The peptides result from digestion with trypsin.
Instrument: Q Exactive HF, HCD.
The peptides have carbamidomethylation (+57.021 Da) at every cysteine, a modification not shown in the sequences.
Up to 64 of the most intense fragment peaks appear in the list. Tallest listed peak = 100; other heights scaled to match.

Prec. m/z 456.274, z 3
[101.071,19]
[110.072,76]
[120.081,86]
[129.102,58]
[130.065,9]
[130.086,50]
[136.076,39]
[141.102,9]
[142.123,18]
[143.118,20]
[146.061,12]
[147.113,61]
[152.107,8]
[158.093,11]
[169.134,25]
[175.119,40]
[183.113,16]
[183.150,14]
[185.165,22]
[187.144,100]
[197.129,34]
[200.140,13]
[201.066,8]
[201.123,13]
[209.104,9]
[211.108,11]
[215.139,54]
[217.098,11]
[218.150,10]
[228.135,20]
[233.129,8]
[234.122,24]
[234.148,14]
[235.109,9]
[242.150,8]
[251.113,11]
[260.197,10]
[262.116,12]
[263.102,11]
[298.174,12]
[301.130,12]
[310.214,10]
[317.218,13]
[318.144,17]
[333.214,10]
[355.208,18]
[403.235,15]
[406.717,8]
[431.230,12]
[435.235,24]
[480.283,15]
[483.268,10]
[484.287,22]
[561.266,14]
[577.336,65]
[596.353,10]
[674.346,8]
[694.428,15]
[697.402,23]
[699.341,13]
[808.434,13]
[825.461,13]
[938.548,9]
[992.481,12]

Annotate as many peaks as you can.
y1	147.113
y2	218.150
y3	355.208
y4	483.268
y5	596.353
y6	697.402
y7	825.461
y8	938.548
b2	215.139
y1-H2O	129.102
y1-NH3	130.086
y2-H2O	200.140
y2-NH3	201.123
y7-NH3	808.434
b2-H2O	197.129
b3-H2O	310.214
a2	187.144
Imm-Q	101.071
Imm-H	110.072

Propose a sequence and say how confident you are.
ITLTLQTLQHAK (confident, 99%)
Another precursor seems to contribute: INFDYHPYGIK, charge 3, m/z 456.23; its peaks: b2 228.135, y2 260.197, y3 317.218, y4 480.283, y5 577.336, y8 992.481